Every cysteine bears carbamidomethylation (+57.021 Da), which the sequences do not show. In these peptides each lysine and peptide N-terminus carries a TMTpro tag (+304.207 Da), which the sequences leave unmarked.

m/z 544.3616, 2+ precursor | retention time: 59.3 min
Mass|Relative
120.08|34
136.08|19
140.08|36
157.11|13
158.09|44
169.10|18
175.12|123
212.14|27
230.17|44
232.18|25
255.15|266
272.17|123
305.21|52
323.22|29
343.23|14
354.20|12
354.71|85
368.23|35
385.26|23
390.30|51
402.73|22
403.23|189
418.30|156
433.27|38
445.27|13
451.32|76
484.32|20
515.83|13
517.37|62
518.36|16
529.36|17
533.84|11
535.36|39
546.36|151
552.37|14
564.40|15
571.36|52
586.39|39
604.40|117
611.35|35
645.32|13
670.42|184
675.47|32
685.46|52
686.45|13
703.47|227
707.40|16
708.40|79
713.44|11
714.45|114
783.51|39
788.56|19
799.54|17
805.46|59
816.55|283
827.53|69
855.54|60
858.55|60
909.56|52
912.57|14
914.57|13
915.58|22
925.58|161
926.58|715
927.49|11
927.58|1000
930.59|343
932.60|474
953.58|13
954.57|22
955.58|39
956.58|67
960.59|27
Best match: IVSVLPR
Reliability: 0.99
Precursor mass error: +0.1 ppm
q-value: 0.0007
Source protein: Coiled-coil domain-containing protein 93 (Ccdc93, Q7TQK5)
Residues: 90-96
Taxon: Mus musculus
Measured neutral mass: 1086.709 Da
Order not fixed by the main ion series: none
Peak labels: 175.12 is y1; 272.17 is y2; 385.26 is y3; 484.32 is y4; 571.36 is y5; 670.42 is y6; 418.30 is b1; 517.37 is b2; 604.40 is b3; 703.47 is b4; 816.55 is b5; 157.11 is y1-H2O; 158.09 is y1-NH3; 255.15 is y2-NH3; 368.23 is y3-NH3; 586.39 is b3-H2O; 685.46 is b4-H2O; 390.30 is a1; 675.47 is a4; 788.56 is a5; 535.36 is precursor-H2O++; 305.21 is intact tag

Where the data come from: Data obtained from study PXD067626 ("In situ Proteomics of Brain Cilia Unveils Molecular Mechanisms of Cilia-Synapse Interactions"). Taxon: Mus musculus. Sample conditions: extract: streptavidin-enriched biotinylated proteins; fraction: fraction 10. The enzyme used for digestion was trypsin. Fragment ions were generated by HCD.